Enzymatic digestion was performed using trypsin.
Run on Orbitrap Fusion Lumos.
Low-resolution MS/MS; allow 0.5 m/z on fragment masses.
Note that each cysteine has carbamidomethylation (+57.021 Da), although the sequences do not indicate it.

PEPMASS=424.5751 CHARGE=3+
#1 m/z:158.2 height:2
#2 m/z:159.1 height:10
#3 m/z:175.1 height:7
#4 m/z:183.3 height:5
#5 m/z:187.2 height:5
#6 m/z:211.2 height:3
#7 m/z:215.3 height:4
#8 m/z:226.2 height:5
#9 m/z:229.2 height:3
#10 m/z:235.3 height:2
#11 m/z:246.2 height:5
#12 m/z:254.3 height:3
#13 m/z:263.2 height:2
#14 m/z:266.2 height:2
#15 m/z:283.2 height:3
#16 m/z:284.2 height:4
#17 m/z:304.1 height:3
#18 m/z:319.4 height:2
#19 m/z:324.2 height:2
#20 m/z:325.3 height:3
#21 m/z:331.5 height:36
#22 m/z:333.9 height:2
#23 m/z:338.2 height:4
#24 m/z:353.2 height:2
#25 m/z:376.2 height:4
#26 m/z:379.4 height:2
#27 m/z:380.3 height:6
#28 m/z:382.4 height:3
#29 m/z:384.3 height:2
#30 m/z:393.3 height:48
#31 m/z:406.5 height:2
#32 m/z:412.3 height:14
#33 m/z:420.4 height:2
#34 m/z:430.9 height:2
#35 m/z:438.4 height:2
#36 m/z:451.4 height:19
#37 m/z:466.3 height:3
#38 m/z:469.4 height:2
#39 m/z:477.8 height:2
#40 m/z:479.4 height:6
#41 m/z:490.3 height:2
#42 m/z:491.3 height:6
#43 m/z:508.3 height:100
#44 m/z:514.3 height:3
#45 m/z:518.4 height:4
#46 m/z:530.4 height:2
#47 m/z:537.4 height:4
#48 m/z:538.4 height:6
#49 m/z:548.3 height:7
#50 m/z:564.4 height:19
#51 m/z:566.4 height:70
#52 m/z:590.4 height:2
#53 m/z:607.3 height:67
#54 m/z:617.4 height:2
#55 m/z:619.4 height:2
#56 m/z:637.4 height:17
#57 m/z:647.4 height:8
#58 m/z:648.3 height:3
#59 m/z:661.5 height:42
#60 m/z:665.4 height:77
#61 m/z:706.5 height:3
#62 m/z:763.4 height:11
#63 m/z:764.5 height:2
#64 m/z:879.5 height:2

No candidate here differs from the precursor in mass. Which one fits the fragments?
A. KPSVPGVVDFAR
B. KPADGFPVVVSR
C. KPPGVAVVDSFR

The answer is A.

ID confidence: 99%
Assignments: y1 (175.1), b2 (226.2), y2 (246.2), y3-NH3 (376.2), y7(2+) (382.4), a4 (384.3), y3 (393.3), b4 (412.3), y8(2+) (430.9), y4-H2O (490.3), y4 (508.3), b6-H2O (548.3), b6 (566.4), y5 (607.3), a7 (637.4), b7-H2O (647.4), b7-H2O isotope (648.3), b7 (665.4), y6 (706.5), y7 (763.4), b8 (764.5), b9 (879.5)